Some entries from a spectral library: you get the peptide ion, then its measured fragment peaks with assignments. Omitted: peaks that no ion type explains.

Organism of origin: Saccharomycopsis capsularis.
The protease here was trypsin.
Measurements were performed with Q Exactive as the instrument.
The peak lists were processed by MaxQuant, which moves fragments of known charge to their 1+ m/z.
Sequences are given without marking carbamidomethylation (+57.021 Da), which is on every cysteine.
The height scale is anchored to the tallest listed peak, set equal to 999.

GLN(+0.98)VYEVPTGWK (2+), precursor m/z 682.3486
129.1013, 79 [y1-H2O]
130.0862, 56 [y1-NH3]
136.0750, 239 [imm. Y]
143.1171, 723 [a2]
147.1122, 96 [y1]
159.0904, 66 [imm. W]
171.1118, 621 [b2]
187.1066, 376 [int(N(+0.98)V-CO)]
199.1074, 51 [int(PT)]
215.1014, 64 [int(N(+0.98)V)]
229.1178, 60 [int(LN(+0.98))]
235.1412, 58 [int(VY-CO)]
238.1168, 28 [int(PTG-H2O)]
256.1277, 64 [int(PTG)]
263.1385, 31 [int(VY)]
265.1178, 43 [int(YE-CO)]
286.1382, 999 [b3]
293.1115, 160 [int(YE)]
333.1916, 58 [y2]
357.2101, 136 [a4]
385.2076, 49 [b4]
390.2112, 152 [y3]
392.1796, 48 [int(VYE)]
442.2062, 83 [int(PTGW)]
491.2607, 29 [y4]
570.2995, 64 [y5-H2O]
588.3101, 935 [y5]
687.3782, 272 [y6]
798.4058, 40 [y7-H2O]
816.4191, 253 [y7]
979.4788, 398 [y8]
1078.5483, 42 [y9]
1193.5688, 44 [y10]
Match confidence: 99%